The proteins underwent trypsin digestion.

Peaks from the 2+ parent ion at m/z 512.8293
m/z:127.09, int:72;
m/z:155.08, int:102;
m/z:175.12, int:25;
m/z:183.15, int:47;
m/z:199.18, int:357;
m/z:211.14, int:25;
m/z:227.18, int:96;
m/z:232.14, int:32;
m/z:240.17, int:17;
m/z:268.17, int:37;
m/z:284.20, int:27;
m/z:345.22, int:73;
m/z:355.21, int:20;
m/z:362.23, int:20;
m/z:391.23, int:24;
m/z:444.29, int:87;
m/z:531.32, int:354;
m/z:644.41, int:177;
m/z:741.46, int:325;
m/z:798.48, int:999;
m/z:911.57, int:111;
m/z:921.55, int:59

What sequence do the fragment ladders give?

For precursor m/z 512.8293 and charge 2+: neutral mass 1023.644 Da.

Beginning at water plus a proton (19.018), read the y ions from the C-terminus:
y1 175.12: +156.10 = R
y2 232.14: +57.02 = G
y3 345.22: +113.08 = L/I
y4 444.29: +99.07 = V
y5 531.32: +87.03 = S
y6 644.41: +113.09 = L/I
y7 741.46: +97.05 = P
y8 798.48: +57.02 = G
y9 911.57: +113.09 = L/I
The whole peptide (MH+) lies 113.08 above the last y ion, matching L/I

For the b series, read from the N-terminus and start from a proton (1.007):
b2 227.18: +226.17 = a gap consistent with L/I + L/I
b3 284.20: +57.02 = G

The spectrum is assigned to LLGPLSVIGR, calculated mass 1023.644 Da. The steps do not tell L from I, so the letters chosen there are not shown by the ladders.

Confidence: confident, 99%
Peaks accounted for: 127.09 -> int(GP-CO), 155.08 -> int(GP), 175.12 -> y1, 183.15 -> int(PL-CO), 199.18 -> a2, 211.14 -> int(PL), 227.18 -> b2, 232.14 -> y2, 268.17 -> int(LGP), 284.20 -> b3, 345.22 -> y3, 362.23 -> y7-H2O^2+, 391.23 -> y8-NH3^2+, 444.29 -> y4, 531.32 -> y5, 644.41 -> y6, 741.46 -> y7, 798.48 -> y8, 911.57 -> y9